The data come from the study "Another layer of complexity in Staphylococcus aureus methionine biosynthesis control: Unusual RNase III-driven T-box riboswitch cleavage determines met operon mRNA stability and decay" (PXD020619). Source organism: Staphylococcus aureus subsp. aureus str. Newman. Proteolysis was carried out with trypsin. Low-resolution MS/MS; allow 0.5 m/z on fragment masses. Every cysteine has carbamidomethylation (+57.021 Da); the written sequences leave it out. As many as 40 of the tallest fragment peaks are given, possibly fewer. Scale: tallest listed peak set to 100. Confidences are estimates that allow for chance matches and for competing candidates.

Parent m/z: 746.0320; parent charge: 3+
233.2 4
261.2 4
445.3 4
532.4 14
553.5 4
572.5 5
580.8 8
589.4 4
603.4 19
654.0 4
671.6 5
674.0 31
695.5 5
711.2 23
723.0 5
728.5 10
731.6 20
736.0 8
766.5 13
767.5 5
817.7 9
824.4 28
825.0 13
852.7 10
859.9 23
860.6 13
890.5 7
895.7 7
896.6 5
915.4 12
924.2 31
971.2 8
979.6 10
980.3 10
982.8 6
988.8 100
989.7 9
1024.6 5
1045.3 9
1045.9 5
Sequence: FLEQAWDWK(+8)EEYASFIR(+10) (99%)
Molecular formula: C94[13C]12H144N18[15N]6O29; Theoretical neutral mass: 2235.0756 Da; Error: -0.6 ppm; Cleavages seen: 14 of 16; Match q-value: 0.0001; Protein: Valine--tRNA ligase (valS, A6QHJ8); Taxon: Staphylococcus aureus; Measured neutral mass: 2235.074 Da
Marked peaks:
y3+ 445.3
y4+ 532.4
y5+ 603.4
y6+ 766.5
y7+ 895.7
y8+ 1024.6
y9++ 580.8
y10++ 674.0
y11++ 731.6
y12++ 824.4
y13++ 859.9
y14++ 924.2
y15++ 988.8
y16++ 1045.3
b2+ 261.2
b5+ 589.4
b7+ 890.5
b10++ 671.6
b11++ 736.0
b12++ 817.7
y15-H2O++ 979.6
a2+ 233.2
y6+ isotope 767.5